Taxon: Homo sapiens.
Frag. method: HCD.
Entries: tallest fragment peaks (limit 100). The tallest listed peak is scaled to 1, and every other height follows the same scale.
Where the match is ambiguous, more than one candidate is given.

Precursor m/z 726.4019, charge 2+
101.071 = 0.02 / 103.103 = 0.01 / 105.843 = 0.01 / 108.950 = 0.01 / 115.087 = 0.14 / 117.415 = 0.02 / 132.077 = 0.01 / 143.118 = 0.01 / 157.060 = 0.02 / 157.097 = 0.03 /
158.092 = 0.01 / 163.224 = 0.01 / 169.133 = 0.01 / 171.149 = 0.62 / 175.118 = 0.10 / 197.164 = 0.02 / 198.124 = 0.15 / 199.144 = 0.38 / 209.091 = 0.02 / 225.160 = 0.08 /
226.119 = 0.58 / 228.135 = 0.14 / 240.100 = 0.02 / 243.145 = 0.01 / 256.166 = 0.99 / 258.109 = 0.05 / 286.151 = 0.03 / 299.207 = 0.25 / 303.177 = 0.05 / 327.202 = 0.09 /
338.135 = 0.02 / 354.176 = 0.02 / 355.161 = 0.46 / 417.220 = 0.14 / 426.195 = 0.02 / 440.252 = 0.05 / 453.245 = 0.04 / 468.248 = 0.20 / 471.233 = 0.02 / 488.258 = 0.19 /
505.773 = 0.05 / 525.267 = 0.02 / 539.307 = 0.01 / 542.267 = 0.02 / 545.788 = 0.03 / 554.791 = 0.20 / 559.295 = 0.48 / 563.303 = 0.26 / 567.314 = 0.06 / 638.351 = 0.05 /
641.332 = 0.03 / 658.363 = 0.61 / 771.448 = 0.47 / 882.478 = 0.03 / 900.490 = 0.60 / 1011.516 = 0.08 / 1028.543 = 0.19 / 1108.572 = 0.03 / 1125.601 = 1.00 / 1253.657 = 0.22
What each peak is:
* 1125.601 = y10
* 256.166 = b3
* 171.149 = a2
* 658.363 = y6
* 900.490 = y8
* 226.119 = internal PQ
* 559.295 = y5
* 771.448 = y7
* 355.161 = internal PQE
* 199.144 = b2
* 563.303 = y10²⁺
* 299.207 = a4
* 1253.657 = y12
* 554.791 = y10-NH3²⁺
* 468.248 = internal PQEI
* 488.258 = y4
* 1028.543 = y9
* 198.124 = internal PQ-CO
* 417.220 = y3
* 228.135 = internal VGA
* 175.118 = y1
* 327.202 = b4
* 1011.516 = y9-NH3
* 567.314 = internal PQEIV
* 505.773 = y9-H2O²⁺
* 258.109 = internal QE
* 303.177 = y2
* 638.351 = internal PQEIVA
* 1108.572 = y10-NH3
* 641.332 = y6-NH3
* 882.478 = y8-H2O
* 157.097 = internal VG
* 286.151 = y2-NH3
* 101.071 = Imm-Q
* 354.176 = internal GAPQ
* 542.267 = y5-NH3
* 471.233 = y4-NH3
* 426.195 = internal APQE
* 240.100 = internal QE-H2O
* 158.092 = y1-NH3
Peptide: VVGAPQEIVAANQR
Est. probability: 0.99
Competing matches: none
Theoretical neutral mass: 1450.7892 Da | Precursor error: +0.0 ppm | Protein match: Integrin alpha-M (ITGAM, P11215) | Location: 47-60 | Measured neutral mass: 1450.789 Da | Residues whose order the peaks leave open: none